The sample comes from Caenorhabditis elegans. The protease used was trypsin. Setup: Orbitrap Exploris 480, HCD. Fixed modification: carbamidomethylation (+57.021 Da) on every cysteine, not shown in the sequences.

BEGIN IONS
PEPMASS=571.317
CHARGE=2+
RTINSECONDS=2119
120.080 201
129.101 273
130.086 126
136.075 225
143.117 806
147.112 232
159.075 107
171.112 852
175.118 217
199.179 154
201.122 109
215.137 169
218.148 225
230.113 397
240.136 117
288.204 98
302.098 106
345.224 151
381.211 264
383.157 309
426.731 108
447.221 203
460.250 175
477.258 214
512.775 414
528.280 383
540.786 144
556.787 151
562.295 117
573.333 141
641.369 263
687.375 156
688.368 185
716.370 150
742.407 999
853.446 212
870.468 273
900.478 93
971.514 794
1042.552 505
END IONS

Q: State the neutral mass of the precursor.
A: Neutral mass = 2 × (m/z − 1.00728) = 1140.619 Da.

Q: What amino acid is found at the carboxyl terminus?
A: Lysine, K.

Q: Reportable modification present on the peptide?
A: None.

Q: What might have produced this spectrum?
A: VATQTLFYAK (0.99)

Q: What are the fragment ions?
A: 120.080 Imm-F | 129.101 y1-H2O | 130.086 y1-NH3 | 136.075 Imm-Y | 143.117 a2 | 147.112 y1 | 171.112 b2 | 201.122 y2-NH3 | 215.137 TL internal | 218.148 y2 | 230.113 TQ internal | 381.211 y3 | 426.731 y7-H2O++ | 477.258 y8-H2O++ | 512.775 y9-H2O++ | 528.280 y4 | 742.407 y6 | 853.446 y7-NH3 | 870.468 y7 | 971.514 y8 | 1042.552 y9

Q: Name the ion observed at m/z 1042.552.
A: m/z 1042.552 is y9: the last 9 residues (ATQTLFYAK), charge 1+.

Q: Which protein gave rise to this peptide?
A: 26S proteasome non-ATPase regulatory subunit 8 (rpn-12, Q23449), residues 235 to 244.

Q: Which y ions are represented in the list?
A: y1, y2, y3, y4, y6, y7, y8 and y9.

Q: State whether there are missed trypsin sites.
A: Zero missed sites.